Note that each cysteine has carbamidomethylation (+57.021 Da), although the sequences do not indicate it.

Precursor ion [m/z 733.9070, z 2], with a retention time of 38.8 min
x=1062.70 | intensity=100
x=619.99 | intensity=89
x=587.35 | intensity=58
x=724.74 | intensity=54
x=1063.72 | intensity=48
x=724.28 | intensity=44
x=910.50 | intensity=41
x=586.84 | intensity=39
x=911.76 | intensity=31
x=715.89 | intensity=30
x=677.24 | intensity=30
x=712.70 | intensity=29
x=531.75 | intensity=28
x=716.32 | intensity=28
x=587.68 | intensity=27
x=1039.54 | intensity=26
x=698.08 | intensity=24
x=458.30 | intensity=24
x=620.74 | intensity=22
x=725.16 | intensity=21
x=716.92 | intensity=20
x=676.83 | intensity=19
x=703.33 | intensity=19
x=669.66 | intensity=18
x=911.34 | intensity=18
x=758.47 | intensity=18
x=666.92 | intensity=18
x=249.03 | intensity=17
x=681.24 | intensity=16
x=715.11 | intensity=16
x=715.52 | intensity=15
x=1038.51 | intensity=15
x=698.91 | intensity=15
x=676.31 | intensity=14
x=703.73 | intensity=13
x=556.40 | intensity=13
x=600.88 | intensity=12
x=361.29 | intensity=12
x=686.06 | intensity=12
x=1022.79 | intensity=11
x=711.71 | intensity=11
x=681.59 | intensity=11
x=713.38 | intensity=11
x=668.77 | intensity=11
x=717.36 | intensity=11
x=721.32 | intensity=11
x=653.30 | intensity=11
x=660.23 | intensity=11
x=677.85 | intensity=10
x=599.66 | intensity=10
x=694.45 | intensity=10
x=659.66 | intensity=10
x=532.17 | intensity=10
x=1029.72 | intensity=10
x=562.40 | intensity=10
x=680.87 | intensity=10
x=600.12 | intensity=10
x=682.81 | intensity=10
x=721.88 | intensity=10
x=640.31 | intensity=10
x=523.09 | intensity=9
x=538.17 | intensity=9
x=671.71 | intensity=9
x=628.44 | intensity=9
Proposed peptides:
  LYQPYVVKDSVR	fairly confident
Formula: C68H107N17O19
Theoretical neutral mass: 1465.7929 Da
Mass error: +4.5 ppm
Bond coverage: 4 of 11
Precursor neutral mass: 1465.799 Da
Order not fixed by the main ion series: Y2-Q3, P4-V6, V7-D9, S10-R12
Fragment ions:
x=1062.70 | intensity=100 | label=y9
x=619.99 | intensity=89 | label=unknown
x=587.35 | intensity=58 | label=unknown
x=724.74 | intensity=54 | label=p-H2O++
x=1063.72 | intensity=48 | label=y9 M+1
x=724.28 | intensity=44 | label=unknown
x=910.50 | intensity=41 | label=unknown
x=586.84 | intensity=39 | label=unknown
x=911.76 | intensity=31 | label=unknown
x=715.89 | intensity=30 | label=unknown
x=677.24 | intensity=30 | label=y11++
x=712.70 | intensity=29 | label=unknown
x=531.75 | intensity=28 | label=unknown
x=716.32 | intensity=28 | label=unknown
x=587.68 | intensity=27 | label=unknown
x=1039.54 | intensity=26 | label=unknown
x=698.08 | intensity=24 | label=unknown
x=458.30 | intensity=24 | label=unknown
x=620.74 | intensity=22 | label=unknown
x=725.16 | intensity=21 | label=unknown
x=716.92 | intensity=20 | label=unknown
x=676.83 | intensity=19 | label=unknown
x=703.33 | intensity=19 | label=y6
x=669.66 | intensity=18 | label=unknown
x=911.34 | intensity=18 | label=unknown
x=758.47 | intensity=18 | label=unknown
x=666.92 | intensity=18 | label=unknown
x=249.03 | intensity=17 | label=a2
x=681.24 | intensity=16 | label=unknown
x=715.11 | intensity=16 | label=unknown
x=715.52 | intensity=15 | label=unknown
x=1038.51 | intensity=15 | label=unknown
x=698.91 | intensity=15 | label=unknown
x=676.31 | intensity=14 | label=unknown
x=703.73 | intensity=13 | label=unknown
x=556.40 | intensity=13 | label=unknown
x=600.88 | intensity=12 | label=unknown
x=361.29 | intensity=12 | label=y3
x=686.06 | intensity=12 | label=unknown
x=1022.79 | intensity=11 | label=unknown
x=711.71 | intensity=11 | label=unknown
x=681.59 | intensity=11 | label=unknown
x=713.38 | intensity=11 | label=unknown
x=668.77 | intensity=11 | label=unknown
x=717.36 | intensity=11 | label=unknown
x=721.32 | intensity=11 | label=unknown
x=653.30 | intensity=11 | label=unknown
x=660.23 | intensity=11 | label=unknown
x=677.85 | intensity=10 | label=unknown
x=599.66 | intensity=10 | label=unknown
x=694.45 | intensity=10 | label=unknown
x=659.66 | intensity=10 | label=unknown
x=532.17 | intensity=10 | label=unknown
x=1029.72 | intensity=10 | label=unknown
x=562.40 | intensity=10 | label=unknown
x=680.87 | intensity=10 | label=unknown
x=600.12 | intensity=10 | label=unknown
x=682.81 | intensity=10 | label=unknown
x=721.88 | intensity=10 | label=unknown
x=640.31 | intensity=10 | label=unknown
x=523.09 | intensity=9 | label=unknown
x=538.17 | intensity=9 | label=unknown
x=671.71 | intensity=9 | label=unknown
x=628.44 | intensity=9 | label=unknown

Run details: Taxonomy: Arabidopsis thaliana. The sample: strain: Col-0; material: seedlings; time: 12 days growth; extract: Strep-Tactin affinity purification of TST-AGO1 complexes. Proteins were digested with trypsin. Which instrument and fragmentation? Orbitrap Fusion and CID. MS2 resolution: low (0.5 m/z tolerance).